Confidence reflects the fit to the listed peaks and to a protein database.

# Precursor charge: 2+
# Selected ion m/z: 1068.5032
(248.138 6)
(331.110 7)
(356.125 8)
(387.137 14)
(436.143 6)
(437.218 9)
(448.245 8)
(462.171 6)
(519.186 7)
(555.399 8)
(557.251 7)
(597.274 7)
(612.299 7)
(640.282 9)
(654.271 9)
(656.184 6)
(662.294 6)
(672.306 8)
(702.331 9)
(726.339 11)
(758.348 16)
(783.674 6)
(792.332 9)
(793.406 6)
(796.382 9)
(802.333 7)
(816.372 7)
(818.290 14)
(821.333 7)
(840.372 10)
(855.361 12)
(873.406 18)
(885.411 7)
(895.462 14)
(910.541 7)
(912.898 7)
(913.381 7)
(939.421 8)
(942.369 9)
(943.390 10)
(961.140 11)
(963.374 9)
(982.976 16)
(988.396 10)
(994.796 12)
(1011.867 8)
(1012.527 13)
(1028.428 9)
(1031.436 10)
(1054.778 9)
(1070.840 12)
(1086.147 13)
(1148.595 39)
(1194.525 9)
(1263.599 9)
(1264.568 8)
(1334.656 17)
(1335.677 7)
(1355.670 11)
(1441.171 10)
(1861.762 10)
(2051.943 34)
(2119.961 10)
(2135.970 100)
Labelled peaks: 796.38 is y6, 895.46 is y7, 1148.60 is y10, 1263.60 is y11, 1334.66 is y12, 557.25 is b6, 802.33 is b8, 988.40 is b10, 654.27 is b7-NH3, 855.36 is b9-H2O, 2135.97 is parent
Possible identities:
* GDPVTSNMADPGVVDTELYR, 90%
Modified residues: none
Formula: C90H142N24O34S
Calculated mass: 2134.9841 Da
Precursor error: +3.6 ppm
Backbone bonds with an ion: 6 of 19
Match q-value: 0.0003
Protein's organism: Mus musculus
Residues whose order the peaks leave open: G1-S6, N7-M8, P11-V13, D15-R20

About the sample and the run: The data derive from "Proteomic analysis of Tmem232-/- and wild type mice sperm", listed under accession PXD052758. Organism: Mus musculus. Experimental condition: material: sperm from caudal epididymis; time: 8 weeks old; multiplexed genotypes: Tmem232 knockout and wild type. Digestion protease: trypsin. Data acquired on timsTOF Pro. Fragment peaks have been charge-reduced to 1+ wherever their charge could be determined.